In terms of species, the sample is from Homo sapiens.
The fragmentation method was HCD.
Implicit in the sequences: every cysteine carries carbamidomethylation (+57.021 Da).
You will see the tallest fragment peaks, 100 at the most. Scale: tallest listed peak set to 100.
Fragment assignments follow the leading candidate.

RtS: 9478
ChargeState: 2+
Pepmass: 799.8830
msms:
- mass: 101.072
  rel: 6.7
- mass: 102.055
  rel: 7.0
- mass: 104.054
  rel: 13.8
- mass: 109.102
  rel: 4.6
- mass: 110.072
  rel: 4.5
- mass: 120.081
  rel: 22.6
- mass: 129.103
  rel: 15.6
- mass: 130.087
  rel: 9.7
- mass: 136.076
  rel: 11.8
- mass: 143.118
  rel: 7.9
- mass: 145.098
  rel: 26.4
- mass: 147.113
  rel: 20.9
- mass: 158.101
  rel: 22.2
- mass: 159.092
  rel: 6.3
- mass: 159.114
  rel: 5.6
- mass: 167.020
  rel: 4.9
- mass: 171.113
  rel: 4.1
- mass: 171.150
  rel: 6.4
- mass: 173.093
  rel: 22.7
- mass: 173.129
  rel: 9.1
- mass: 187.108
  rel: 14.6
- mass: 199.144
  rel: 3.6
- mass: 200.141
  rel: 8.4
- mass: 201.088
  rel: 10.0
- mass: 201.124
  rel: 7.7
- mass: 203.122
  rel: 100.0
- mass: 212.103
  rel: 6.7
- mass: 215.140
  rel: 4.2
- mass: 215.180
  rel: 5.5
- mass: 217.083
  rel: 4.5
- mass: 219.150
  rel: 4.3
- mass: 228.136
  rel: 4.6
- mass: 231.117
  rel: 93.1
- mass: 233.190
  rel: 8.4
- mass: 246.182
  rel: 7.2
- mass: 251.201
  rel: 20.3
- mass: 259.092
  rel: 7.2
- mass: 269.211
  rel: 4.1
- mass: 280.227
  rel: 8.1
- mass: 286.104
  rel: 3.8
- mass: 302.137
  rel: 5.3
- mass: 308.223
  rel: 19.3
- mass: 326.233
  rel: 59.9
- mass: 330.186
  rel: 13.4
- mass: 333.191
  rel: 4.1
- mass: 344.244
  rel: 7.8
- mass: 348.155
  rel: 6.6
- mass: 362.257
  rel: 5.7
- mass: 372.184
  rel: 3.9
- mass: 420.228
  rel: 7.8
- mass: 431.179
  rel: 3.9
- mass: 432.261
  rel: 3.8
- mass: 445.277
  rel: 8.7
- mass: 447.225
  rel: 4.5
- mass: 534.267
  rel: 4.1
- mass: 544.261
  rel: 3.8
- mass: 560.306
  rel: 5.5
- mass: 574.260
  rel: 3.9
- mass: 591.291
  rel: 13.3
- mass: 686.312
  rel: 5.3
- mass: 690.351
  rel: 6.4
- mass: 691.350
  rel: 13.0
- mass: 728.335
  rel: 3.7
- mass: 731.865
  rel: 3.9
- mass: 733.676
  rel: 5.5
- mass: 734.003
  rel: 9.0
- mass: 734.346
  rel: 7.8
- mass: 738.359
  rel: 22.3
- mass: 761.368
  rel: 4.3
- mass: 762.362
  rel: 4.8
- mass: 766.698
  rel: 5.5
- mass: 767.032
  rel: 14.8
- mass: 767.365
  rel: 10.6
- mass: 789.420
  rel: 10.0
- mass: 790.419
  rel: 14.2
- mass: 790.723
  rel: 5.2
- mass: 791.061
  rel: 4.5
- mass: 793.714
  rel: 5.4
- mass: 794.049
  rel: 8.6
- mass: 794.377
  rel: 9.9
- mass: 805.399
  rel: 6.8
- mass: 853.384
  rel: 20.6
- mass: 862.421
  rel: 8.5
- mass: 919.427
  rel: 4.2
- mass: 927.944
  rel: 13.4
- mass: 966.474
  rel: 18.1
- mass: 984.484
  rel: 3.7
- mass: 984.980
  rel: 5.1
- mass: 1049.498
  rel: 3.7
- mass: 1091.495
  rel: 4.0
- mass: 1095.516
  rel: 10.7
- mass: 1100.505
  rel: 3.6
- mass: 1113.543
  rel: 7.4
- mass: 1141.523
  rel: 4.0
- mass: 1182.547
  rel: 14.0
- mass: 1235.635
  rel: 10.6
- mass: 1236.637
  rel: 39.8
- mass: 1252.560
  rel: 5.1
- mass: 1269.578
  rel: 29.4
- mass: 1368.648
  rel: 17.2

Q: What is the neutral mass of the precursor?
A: With 1.00728 as the proton mass, (m/z − 1.00728) × 2 = 1597.751 Da.

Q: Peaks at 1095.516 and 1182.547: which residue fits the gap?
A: Observed difference: 87.031. Matching residue: serine (S). Residue mass: 87.032.

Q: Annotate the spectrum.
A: y(1) +K at 147.113; y(2) +W at 333.191; y(3) +S at 420.228; y(4) +N at 534.267; y(5) +G at 591.291; y(6) +F at 738.359; y(7) +D at 853.384; y(8) +L at 966.474; y(9) +E at 1095.516; y(10) +S at 1182.547; y(11) +S at 1269.578; y(12) +V at 1368.648; b(2) +MV at 231.117; b(3) +V at 330.186; y(1)-H2O at 129.103; y(1)-NH3 at 130.087; y(5)-NH3 at 574.260; y(11)-NH3 at 1252.560; a(2) at 203.122; imm E at 102.055; imm M at 104.054; imm F at 120.081; imm W at 159.092

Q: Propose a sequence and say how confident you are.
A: MVVSSELDFGNSWK (confidence 0.99)